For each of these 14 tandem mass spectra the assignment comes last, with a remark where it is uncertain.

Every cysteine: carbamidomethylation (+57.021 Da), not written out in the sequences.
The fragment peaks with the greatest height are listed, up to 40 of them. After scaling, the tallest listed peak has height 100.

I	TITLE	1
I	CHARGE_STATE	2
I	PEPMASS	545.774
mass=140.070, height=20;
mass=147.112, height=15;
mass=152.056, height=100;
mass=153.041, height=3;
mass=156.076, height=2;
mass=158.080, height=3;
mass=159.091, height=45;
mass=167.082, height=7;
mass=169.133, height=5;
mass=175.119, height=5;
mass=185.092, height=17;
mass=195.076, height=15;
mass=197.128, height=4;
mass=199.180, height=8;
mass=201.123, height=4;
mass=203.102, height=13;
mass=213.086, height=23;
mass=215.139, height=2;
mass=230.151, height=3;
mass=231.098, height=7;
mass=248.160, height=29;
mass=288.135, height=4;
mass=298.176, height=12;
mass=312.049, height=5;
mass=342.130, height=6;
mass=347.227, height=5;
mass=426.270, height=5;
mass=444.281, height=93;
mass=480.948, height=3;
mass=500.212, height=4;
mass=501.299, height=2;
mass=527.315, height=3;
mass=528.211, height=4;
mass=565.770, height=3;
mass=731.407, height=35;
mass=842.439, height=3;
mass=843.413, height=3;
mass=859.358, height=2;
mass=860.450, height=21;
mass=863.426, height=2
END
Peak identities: 147.112 (y1); 248.160 (y2); 347.227 (y3); 444.281 (y4); 731.407 (y6); 860.450 (y7); 231.098 (b2); 230.151 (y2-H2O); 426.270 (y4-H2O); 527.315 (y5-H2O); 842.439 (y7-H2O); 213.086 (b2-H2O); 342.130 (b3-H2O); 528.211 (b4-H2O); 203.102 (a2); 169.133 (internal PV-CO); 197.128 (internal PV); 201.123 (internal VT); 288.135 (internal WT); 298.176 (internal TPV); 159.091 (imm. W)
Likeliest peptide: ETEWTPVTK
How sure: very high, 99%

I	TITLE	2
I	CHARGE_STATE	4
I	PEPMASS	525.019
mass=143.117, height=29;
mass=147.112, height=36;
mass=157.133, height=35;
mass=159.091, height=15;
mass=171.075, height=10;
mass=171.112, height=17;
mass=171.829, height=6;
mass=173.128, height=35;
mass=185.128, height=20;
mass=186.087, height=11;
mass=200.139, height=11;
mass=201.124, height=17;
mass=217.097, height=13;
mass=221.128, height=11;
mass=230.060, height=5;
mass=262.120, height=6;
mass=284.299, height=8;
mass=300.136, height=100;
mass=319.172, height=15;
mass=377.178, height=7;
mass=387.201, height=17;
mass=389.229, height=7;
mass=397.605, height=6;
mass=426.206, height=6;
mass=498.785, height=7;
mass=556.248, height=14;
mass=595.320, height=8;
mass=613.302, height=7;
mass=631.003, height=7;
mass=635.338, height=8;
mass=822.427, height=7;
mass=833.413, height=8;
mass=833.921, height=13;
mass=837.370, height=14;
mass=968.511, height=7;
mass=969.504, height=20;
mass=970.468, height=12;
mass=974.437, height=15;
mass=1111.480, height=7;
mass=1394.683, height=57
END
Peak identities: 147.112 (y1); 837.370 (y8); 974.437 (y9); 1111.480 (y10); 556.248 (y10^2); 1394.683 (y13); 833.413 (y16^2); 262.120 (b2); 822.427 (b16-H2O^2); 833.921 (y16^2 isotope)
Likeliest peptide: FNAVASLGLIHHGQESSAMK
How sure: high, 90%

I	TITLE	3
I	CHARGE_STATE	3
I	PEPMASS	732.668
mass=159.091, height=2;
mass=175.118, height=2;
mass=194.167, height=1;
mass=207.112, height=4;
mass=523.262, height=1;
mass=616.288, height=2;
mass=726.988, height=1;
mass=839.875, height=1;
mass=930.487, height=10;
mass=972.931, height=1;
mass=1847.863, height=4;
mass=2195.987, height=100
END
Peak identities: 175.118 (y1); 930.487 (y7); 523.262 (y8^2); 616.288 (y14^3); 972.931 (y15-NH3^2); 207.112 (a2); 726.988 (prec-NH3^3); 2195.987 (prec); 159.091 (imm. W)
Likeliest peptide: SFDCQLRDEDNAVRWER
How sure: low, 60%
Runners-up: something unlisted [low, 40%]

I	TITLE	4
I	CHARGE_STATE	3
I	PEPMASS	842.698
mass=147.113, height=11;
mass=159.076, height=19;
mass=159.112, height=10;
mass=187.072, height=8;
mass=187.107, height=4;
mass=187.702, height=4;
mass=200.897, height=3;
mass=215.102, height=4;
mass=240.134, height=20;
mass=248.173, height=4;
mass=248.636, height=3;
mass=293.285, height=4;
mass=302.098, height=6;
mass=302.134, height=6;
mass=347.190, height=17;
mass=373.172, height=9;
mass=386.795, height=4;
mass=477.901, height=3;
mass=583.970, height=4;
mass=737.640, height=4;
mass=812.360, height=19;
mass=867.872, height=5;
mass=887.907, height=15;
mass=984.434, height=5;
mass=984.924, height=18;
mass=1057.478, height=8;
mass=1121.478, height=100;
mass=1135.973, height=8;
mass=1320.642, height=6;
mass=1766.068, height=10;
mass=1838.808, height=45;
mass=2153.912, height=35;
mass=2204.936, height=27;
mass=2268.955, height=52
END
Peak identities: 147.113 (y1); 347.190 (y3); 1121.478 (y10); 812.360 (y15^2); 1838.808 (y17); 984.434 (y18^2); 2153.912 (y20); 2268.955 (y21); 159.076 (b2); 373.172 (b4); 302.134 (y6-NH3^2); 1057.478 (y10-CH4SO); 867.872 (y16-NH3^2); 2204.936 (y21-CH4SO); 240.134 (b3-H2O); 159.112 (internal SV-CO); 187.072 (internal GE); 187.107 (internal SV); 215.102 (internal VD); 302.098 (internal DGE)
Likeliest peptide: ASVDGEESQSTDAKPQEM[Oxidation]SADAEK
How sure: high, 90%

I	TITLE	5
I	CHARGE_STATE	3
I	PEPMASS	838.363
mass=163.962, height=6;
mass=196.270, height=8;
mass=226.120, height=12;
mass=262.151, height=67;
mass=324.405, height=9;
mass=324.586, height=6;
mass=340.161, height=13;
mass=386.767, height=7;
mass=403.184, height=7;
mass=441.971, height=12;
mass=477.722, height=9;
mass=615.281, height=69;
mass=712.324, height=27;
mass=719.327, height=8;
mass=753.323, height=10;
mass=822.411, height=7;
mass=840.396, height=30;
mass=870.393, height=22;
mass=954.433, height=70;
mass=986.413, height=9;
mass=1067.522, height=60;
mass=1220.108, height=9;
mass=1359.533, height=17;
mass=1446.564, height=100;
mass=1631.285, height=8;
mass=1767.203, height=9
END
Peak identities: 262.151 (y2); 870.393 (y8); 1359.533 (y13); 1446.564 (y14); 615.281 (b7); 840.396 (b9); 954.433 (b10); 477.722 (b10^2); 1067.522 (b11); 986.413 (b21-H2O^2); 226.120 (internal PQ); 340.161 (internal PQN)
Likeliest peptide: RGDTAGGPQNISGDSDDSASTFDSR
How sure: high, 90%

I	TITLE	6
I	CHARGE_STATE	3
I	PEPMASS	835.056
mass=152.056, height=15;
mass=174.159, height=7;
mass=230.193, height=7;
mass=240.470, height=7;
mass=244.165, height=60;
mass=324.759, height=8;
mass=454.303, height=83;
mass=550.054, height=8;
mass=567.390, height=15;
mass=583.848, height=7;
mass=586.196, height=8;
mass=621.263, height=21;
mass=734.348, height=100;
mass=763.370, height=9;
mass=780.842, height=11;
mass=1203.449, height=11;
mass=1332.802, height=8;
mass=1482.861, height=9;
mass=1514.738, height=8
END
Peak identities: 244.165 (y2); 454.303 (y4); 567.390 (y5); 621.263 (b5); 734.348 (b6); 586.196 (internal PDEED)
Likeliest peptide: RGEYDLPDEEDEEMEVIPLPK
How sure: high, 90%

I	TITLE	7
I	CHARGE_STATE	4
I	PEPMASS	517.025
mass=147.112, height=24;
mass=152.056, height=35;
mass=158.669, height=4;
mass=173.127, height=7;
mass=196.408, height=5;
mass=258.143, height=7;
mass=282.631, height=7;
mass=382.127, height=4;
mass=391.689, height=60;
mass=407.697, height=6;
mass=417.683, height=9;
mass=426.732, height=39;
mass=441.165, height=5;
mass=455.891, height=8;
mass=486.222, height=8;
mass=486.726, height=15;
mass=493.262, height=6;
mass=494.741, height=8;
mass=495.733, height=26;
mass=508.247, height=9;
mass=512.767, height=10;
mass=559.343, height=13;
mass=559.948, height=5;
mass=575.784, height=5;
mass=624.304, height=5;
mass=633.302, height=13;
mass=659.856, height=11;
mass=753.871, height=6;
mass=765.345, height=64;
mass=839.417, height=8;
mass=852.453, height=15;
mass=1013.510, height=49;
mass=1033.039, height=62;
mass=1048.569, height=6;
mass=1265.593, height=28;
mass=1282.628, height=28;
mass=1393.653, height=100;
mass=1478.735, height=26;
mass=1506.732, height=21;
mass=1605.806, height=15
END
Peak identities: 147.112 (y1); 559.343 (y5); 1013.510 (b10); 575.784 (b11^2); 1265.593 (b12); 633.302 (b12^2); 1393.653 (b13); 1506.732 (b14); 753.871 (b14^2); 1605.806 (b15); 258.143 (y2-H2O); 1478.735 (a14); 512.767 (prec-NH3^4); 1033.039 (prec^2)
Likeliest peptide: RVGDEARSAAHDQIVALEK
How sure: high, 90%

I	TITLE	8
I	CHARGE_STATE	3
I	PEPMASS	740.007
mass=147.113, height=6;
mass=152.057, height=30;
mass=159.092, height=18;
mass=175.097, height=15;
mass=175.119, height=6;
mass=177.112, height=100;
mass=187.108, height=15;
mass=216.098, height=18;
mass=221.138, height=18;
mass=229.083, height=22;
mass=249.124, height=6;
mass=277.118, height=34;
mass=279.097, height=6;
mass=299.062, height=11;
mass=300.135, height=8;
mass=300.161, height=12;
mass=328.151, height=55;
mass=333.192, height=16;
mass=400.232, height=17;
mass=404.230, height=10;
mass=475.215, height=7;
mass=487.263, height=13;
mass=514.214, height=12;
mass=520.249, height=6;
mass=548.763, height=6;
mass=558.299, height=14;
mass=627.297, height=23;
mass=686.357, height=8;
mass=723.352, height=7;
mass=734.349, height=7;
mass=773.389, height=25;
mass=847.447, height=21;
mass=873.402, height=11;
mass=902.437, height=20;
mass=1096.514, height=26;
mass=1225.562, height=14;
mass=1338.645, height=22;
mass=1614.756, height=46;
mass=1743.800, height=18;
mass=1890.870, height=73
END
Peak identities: 175.119 (y1); 400.232 (y3); 487.263 (y4); 558.299 (y5); 686.357 (y6); 773.389 (y7); 902.437 (y8); 520.249 (y9^2); 1096.514 (y10); 548.763 (y10^2); 1225.562 (y11); 1338.645 (y12); 734.349 (y13^2); 1614.756 (y14); 1743.800 (y15); 1890.870 (y16); 229.083 (b2); 328.151 (b3); 475.215 (b4); 300.161 (a3); 216.098 (internal SQ); 249.124 (internal FE-CO); 277.118 (internal FE)
Likeliest peptide: [Acetyl]-ADVFEFELEGHESQASPQR
How sure: very high, 99%

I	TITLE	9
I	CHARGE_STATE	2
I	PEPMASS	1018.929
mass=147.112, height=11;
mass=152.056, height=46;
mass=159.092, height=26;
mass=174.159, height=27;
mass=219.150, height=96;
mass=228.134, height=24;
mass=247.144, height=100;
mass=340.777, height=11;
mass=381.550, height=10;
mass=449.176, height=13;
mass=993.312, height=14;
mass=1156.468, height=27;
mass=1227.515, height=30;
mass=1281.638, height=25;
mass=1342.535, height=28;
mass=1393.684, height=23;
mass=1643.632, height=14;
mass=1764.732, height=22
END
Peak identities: 147.112 (y1); 1156.468 (y10); 1227.515 (y11); 1342.535 (y12); 1643.632 (y14); 247.144 (b2); 219.150 (a2); 159.092 (imm. W)
Likeliest peptide: FVFDWDAGEDTSQDYNK
How sure: high, 90%

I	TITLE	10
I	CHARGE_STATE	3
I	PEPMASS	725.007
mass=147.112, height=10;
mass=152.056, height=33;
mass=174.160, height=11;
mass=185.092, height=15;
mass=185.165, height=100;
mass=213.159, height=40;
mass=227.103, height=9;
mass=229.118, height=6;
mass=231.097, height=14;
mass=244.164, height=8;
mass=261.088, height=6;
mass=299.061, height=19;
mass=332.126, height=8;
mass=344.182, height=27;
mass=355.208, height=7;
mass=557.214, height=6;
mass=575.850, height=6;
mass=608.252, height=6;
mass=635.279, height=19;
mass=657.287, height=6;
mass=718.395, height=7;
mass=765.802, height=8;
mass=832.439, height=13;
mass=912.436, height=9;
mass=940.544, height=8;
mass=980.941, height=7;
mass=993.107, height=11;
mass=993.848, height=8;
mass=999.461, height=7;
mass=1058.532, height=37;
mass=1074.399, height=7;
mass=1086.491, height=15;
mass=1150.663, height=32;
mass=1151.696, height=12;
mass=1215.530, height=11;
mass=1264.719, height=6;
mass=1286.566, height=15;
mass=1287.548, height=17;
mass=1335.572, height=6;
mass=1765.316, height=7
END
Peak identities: 147.112 (y1); 355.208 (y3); 999.461 (y9); 1086.491 (y10); 1215.530 (y11); 1286.566 (y12); 980.941 (y18^2); 213.159 (b2); 635.279 (y12-NH3^2); 185.165 (a2); 344.182 (internal TEL)
Likeliest peptide: LVTELMEAAESSANENEHAK
How sure: high, 90%

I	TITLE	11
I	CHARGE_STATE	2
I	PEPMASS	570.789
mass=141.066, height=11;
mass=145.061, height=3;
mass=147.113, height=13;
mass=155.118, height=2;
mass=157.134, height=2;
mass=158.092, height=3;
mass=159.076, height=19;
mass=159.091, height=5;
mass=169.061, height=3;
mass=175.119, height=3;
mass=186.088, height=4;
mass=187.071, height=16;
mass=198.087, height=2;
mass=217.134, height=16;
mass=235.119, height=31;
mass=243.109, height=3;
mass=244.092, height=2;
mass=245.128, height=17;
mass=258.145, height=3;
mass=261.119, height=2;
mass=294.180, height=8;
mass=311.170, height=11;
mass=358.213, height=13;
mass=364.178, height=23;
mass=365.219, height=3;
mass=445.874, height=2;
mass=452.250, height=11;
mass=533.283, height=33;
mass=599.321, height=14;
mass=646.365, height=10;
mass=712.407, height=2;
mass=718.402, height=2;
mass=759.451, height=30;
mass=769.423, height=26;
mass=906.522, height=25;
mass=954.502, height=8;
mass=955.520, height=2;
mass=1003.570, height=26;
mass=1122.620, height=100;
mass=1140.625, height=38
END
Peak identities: 147.113 (y1); 294.180 (y2); 365.219 (y3); 452.250 (y4); 599.321 (y5); 712.407 (y6); 769.423 (y7); 954.502 (y9); 187.071 (b2); 244.092 (b3); 169.061 (b2-H2O); 159.076 (a2); 243.109 (internal GQG)
Likeliest peptide: GEGQGLFSAFK
How sure: very high, 99%

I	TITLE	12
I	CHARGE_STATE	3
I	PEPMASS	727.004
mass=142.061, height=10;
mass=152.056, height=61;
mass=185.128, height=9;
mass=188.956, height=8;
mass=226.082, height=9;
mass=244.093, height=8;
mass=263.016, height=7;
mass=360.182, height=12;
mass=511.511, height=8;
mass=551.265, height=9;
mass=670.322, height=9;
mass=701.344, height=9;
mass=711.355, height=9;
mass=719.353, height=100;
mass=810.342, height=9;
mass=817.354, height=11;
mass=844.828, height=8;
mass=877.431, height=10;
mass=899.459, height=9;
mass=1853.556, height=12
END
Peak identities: 551.265 (y5); 719.353 (y7); 360.182 (y7^2); 877.431 (y9); 185.128 (b2); 711.355 (b8); 701.344 (y7-H2O); 810.342 (y17-NH3^2); 244.093 (internal DQ)
Likeliest peptide: LAVDSGPASSDQSSSAPASTESK
How sure: low, 60%
Runners-up: something unlisted [low, 40%]

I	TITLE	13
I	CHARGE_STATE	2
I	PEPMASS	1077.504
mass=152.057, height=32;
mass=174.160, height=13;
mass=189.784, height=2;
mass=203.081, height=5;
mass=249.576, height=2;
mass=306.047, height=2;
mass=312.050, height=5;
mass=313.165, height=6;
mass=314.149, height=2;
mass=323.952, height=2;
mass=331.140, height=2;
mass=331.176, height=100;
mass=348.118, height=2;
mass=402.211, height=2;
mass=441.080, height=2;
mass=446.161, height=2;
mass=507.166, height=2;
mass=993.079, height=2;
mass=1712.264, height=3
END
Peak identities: 331.176 (b3); 402.211 (b4); 313.165 (b3-H2O); 314.149 (b3-NH3)
Likeliest peptide: RSSAMLLSPEM[Oxidation]AMNSEQQK
How sure: very low, 20%
Runners-up: RSSAMLLSPEMAM[Oxidation]NSEQQK [very low, 20%]; RSSAM[Oxidation]LLSPEMAMNSEQQK [very low, 15%]; something unlisted [low, 45%]
The peaks do not settle the modification site.

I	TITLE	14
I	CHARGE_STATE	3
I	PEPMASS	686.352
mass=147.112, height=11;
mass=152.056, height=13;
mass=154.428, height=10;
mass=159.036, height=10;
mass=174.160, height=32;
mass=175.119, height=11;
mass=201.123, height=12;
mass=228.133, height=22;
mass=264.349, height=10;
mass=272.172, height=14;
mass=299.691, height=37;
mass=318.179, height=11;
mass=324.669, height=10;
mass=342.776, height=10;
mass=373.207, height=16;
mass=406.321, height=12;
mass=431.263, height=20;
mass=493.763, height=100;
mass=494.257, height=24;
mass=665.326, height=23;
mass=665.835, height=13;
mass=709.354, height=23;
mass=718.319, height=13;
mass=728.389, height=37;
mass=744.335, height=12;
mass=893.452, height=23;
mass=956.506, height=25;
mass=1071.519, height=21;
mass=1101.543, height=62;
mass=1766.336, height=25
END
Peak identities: 175.119 (y1); 272.172 (y2); 299.691 (y5^2); 493.763 (y8^2); 1101.543 (y9); 665.326 (y11^2); 728.389 (b6); 956.506 (b8); 1071.519 (b9); 893.452 (b15^2)
Likeliest peptide: RLTLEDLDDSWDRGIPR
How sure: high, 90%

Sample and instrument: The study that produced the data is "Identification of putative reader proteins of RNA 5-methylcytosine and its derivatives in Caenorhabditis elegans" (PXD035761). Sample source (organism): Caenorhabditis elegans. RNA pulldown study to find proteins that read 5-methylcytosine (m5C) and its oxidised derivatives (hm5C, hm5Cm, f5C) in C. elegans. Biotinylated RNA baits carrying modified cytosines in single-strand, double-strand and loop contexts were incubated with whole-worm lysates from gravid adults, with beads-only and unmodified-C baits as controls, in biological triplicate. The proteins underwent trypsin digestion. The mass spectrometer was Q Exactive. Processing: isotope clusters collapsed and converted to charge 1; other peaks left as measured.